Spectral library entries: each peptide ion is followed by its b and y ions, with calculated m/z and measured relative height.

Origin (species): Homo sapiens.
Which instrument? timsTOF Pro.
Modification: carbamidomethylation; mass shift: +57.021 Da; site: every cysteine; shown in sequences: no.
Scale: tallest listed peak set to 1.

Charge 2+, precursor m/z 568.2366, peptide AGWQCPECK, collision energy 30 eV
* 443.20 -> 0.17 "b4"
* 533.24 -> 1.00 "y4"
* 603.23 -> 0.64 "b5"
* 693.27 -> 0.75 "y5"
* 821.33 -> 0.42 "y6"
* 829.33 -> 0.49 "b7"
* 1007.41 -> 0.63 "y7"

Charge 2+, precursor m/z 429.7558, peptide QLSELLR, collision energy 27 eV
* 288.20 -> 1.00 "y2"
* 401.29 -> 0.66 "y3"
* 530.33 -> 0.70 "y4"
* 617.36 -> 0.62 "y5"
* 730.45 -> 0.70 "y6"

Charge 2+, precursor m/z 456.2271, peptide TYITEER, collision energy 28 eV
* 265.12 -> 0.42 "b2"
* 304.16 -> 0.20 "y2"
* 378.20 -> 0.26 "b3"
* 433.20 -> 0.49 "y3"
* 534.25 -> 0.48 "y4"
* 647.34 -> 1.00 "y5"
* 810.40 -> 0.22 "y6"

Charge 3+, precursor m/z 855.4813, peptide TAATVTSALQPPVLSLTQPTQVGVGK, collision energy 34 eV
* 204.13 -> 0.92 "y2"
* 294.18 -> 0.87 "y6++"
* 303.20 -> 0.46 "y3"
* 345.18 -> 0.63 "b4"
* 360.22 -> 0.59 "y4"
* 393.23 -> 0.29 "y8++"
* 444.25 -> 0.57 "b5"
* 457.26 -> 0.45 "y9++"
* 459.29 -> 0.77 "y5"
* 545.29 -> 0.32 "b6"
* 587.35 -> 0.31 "y6"
* 632.33 -> 0.57 "b7"
* 688.40 -> 0.46 "y7"
* 703.36 -> 0.80 "b8"
* 785.45 -> 0.64 "y8"
* 810.97 -> 1.00 "y16++"
* 816.45 -> 0.36 "b9"
* 875.00 -> 0.29 "y17++"
* 913.51 -> 0.27 "y9"
* 931.54 -> 0.64 "y18++"
* 944.50 -> 0.81 "b10"
* 1010.58 -> 0.06 "y20++"
* 1014.56 -> 0.29 "y10"
* 1214.67 -> 0.41 "y12"

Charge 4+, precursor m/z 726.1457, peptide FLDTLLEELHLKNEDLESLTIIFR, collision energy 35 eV
* 261.16 -> 0.78 "b2"
* 322.19 -> 0.62 "y2"
* 435.27 -> 0.52 "y3"
* 477.23 -> 1.00 "b4"
* 548.36 -> 0.88 "y4"
* 649.40 -> 0.52 "y5"
* 762.49 -> 0.46 "y6"
* 832.45 -> 0.77 "b7"
* 849.52 -> 0.26 "y7"
* 914.50 -> 0.75 "y15++"
* 978.56 -> 0.44 "y8"
* 1100.09 -> 0.74 "y18++"
* 1156.63 -> 0.71 "y19++"

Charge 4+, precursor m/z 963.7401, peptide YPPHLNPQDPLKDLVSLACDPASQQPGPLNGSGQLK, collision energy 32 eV
* 445.28 -> 0.27 "y4"
* 457.26 -> 0.71 "y9++"
* 532.31 -> 0.46 "y5"
* 534.30 -> 0.73 "y11++"
* 589.33 -> 0.27 "y6"
* 598.33 -> 0.65 "y12++"
* 608.32 -> 0.45 "b5"
* 662.35 -> 0.26 "y13++"
* 703.37 -> 0.77 "y7"
* 722.36 -> 0.42 "b6"
* 789.92 -> 0.89 "y16++"
* 814.93 -> 0.57 "b14++"
* 864.46 -> 0.44 "b15++"
* 913.51 -> 0.26 "y9"
* 962.96 -> 0.62 "y19++"
* 964.52 -> 0.54 "b17++"
* 970.53 -> 0.49 "y10"
* 1000.04 -> 0.49 "b18++"
* 1062.50 -> 0.31 "b9"
* 1067.58 -> 1.00 "y11"
* 1080.05 -> 0.36 "b19++"
* 1137.56 -> 0.46 "b20++"
* 1195.64 -> 0.52 "y12"
* 1221.61 -> 0.51 "b22++"
* 1323.70 -> 0.24 "y13"
* 1329.16 -> 0.81 "b24++"
* 1393.18 -> 0.49 "b25++"
* 1395.73 -> 0.37 "y27++"

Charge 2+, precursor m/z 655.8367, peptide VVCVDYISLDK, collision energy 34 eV
* 262.14 -> 0.27 "y2"
* 359.17 -> 0.23 "b3"
* 375.22 -> 0.28 "y3"
* 462.26 -> 1.00 "y4"
* 573.27 -> 0.14 "b5"
* 575.34 -> 0.32 "y5"
* 738.40 -> 0.33 "y6"
* 853.43 -> 0.28 "y7"
* 952.50 -> 0.24 "y8"
* 1112.53 -> 0.14 "y9"
* 1211.60 -> 0.18 "y10"